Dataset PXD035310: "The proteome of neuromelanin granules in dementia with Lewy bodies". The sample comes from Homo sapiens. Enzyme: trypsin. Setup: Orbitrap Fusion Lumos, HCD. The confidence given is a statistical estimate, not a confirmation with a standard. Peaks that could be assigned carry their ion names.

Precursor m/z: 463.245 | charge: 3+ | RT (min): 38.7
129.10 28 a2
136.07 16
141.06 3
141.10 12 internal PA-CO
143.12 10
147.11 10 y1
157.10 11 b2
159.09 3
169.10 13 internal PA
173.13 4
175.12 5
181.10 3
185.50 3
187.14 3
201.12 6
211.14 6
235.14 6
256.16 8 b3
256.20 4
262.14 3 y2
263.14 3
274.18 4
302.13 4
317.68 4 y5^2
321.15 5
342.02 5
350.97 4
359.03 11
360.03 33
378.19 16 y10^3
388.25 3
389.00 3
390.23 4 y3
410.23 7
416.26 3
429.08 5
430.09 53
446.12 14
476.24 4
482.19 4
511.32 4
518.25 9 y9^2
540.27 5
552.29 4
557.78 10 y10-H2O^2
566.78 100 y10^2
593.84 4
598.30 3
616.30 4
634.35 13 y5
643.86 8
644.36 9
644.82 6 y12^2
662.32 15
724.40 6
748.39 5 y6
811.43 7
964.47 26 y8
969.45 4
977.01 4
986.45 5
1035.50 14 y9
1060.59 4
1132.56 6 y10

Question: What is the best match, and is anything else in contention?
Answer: VGVPASENPFKDK [near certain, 99%]